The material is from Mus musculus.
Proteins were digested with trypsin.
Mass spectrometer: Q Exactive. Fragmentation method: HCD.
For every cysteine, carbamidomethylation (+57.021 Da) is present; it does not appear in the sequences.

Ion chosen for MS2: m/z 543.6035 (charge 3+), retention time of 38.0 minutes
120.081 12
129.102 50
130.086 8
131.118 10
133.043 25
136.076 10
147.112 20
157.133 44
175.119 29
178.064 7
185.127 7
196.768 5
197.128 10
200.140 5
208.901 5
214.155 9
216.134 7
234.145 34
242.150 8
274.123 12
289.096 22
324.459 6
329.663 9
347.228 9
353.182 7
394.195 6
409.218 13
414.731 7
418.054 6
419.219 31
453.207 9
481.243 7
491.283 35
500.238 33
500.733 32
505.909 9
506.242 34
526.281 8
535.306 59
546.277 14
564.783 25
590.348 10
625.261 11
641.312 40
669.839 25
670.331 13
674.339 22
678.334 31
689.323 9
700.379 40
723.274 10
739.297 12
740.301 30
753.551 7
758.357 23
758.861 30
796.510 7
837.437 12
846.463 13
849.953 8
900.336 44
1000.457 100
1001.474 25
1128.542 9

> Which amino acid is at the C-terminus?
R = arginine.

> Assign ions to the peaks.
y1 at 175.119, y3 at 409.218, y4 at 546.277, y5 at 674.339, y8 at 1000.457, y8^2 at 500.733, y9 at 1128.542, y9^2 at 564.783, y11^2 at 678.334, y12^2 at 758.357, y12^3 at 505.909, b2 at 274.123, y11-NH3^2 at 669.839, imm F at 120.081, imm C(cam) at 133.043, y12^2 isotope at 758.861

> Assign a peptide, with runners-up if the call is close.
ICQVKPNDQHFSR - 99%